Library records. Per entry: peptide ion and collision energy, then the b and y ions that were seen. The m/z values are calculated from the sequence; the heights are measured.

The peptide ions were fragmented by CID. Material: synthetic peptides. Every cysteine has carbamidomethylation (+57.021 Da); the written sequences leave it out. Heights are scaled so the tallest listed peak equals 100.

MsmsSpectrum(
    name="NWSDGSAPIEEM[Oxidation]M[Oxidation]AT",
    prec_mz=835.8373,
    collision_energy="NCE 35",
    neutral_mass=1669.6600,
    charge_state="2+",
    mz=np.array([953.395, 718.279, 1024.433, 928.416, 743.259, 647.242, 1057.458, 1168.486, 614.216, 1283.513, 1186.501, 1111.465, 503.188, 485.173, 1333.536, 301.130, 560.210, 388.162, 1480.572, 815.332, 856.343, 338.138, 1370.545, 1551.609]),
    i=np.array([100, 41, 32, 27, 21, 11, 7, 6, 5, 5, 4, 3, 3, 3, 3, 2, 2, 2, 1, 1, 1, 1, 1, 1]),
    assignment=["y8", "b7", "y9", "b9", "y6", "b6", "b10", "y11", "y5", "y12", "b11", "y10", "b4", "y4", "b12", "b2", "b5", "b3", "b13", "b8", "y7", "y3", "y13", "b14"]
)

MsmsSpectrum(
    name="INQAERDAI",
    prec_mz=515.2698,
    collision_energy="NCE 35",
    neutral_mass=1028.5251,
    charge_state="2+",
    mz=np.array([449.723, 674.347, 802.405, 603.310, 898.438, 458.728, 228.134, 427.230, 474.267, 356.193, 414.204, 916.448, 401.706, 827.401, 712.374, 556.273, 203.139, 318.166, 302.158, 337.677]),
    i=np.array([100, 50, 49, 29, 29, 23, 20, 20, 18, 17, 15, 11, 10, 8, 8, 5, 3, 2, 1, 1]),
    assignment=["b8^2+", "y6", "y7", "y5", "b8", "y8^2+", "b2", "b4", "y4", "b3", "b7^2+", "y8", "y7^2+", "b7", "b6", "b5", "y2", "y3", "y5^2+", "y6^2+"]
)

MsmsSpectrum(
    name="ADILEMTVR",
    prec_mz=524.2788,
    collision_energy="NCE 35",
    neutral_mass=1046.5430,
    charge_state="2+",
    mz=np.array([635.318, 506.276, 748.402, 413.239, 431.247, 300.155, 542.282, 375.235, 274.187, 673.323, 774.370, 861.486, 873.439, 175.119, 374.705, 187.071, 318.163]),
    i=np.array([100, 93, 57, 39, 31, 31, 30, 25, 21, 18, 16, 11, 7, 7, 3, 3, 1]),
    assignment=["y5", "y4", "y6", "b4", "y7^2+", "b3", "b5", "y3", "y2", "b6", "b7", "y7", "b8", "y1", "y6^2+", "b2", "y5^2+"]
)

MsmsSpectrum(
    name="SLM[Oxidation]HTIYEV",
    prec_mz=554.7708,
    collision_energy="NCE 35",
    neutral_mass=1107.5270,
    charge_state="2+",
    mz=np.array([496.231, 862.413, 991.455, 699.349, 410.192, 523.276, 247.129, 908.418, 431.710, 243.112, 586.265, 201.123, 511.255, 381.195, 485.218, 761.383, 454.713, 350.178, 624.324, 348.159]),
    i=np.array([100, 33, 30, 21, 14, 6, 5, 4, 4, 4, 2, 2, 1, 1, 1, 1, 1, 1, 1, 1]),
    assignment=["b8^2+", "b7", "b8", "b6", "y3", "y4", "y2", "y7", "b7^2+", "b4^2+", "b5", "b2", "y8^2+", "y6^2+", "b4", "y6", "y7^2+", "b6^2+", "y5", "b3"]
)

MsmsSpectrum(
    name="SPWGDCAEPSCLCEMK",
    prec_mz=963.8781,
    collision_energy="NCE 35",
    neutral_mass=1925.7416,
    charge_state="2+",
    mz=np.array([1024.426, 903.330, 871.836, 1153.469, 1556.585, 1224.506, 1384.536, 543.220, 774.288, 567.227, 840.341, 1360.530, 1499.563, 927.373, 1742.664, 680.311, 371.171, 703.250, 1649.603, 1780.643, 1247.446, 1520.560, 1087.415, 428.193, 1000.383, 778.796, 750.285, 407.196, 278.153, 692.772, 512.717, 612.757, 577.238]),
    i=np.array([100, 37, 32, 17, 13, 10, 10, 7, 6, 5, 5, 4, 4, 3, 3, 3, 3, 3, 3, 2, 2, 2, 1, 1, 1, 1, 1, 1, 1, 1, 1, 1, 1]),
    assignment=["y8", "b8", "y14^2+", "y9", "y13", "y10", "y11", "b5", "b7", "y4", "y6", "b12", "y12", "y7", "y14", "y5", "b3", "b6", "b14", "b15", "b11", "b13", "b10", "b4", "b9", "y13^2+", "y12^2+", "y3", "y2", "y11^2+", "y8^2+", "y10^2+", "y9^2+"]
)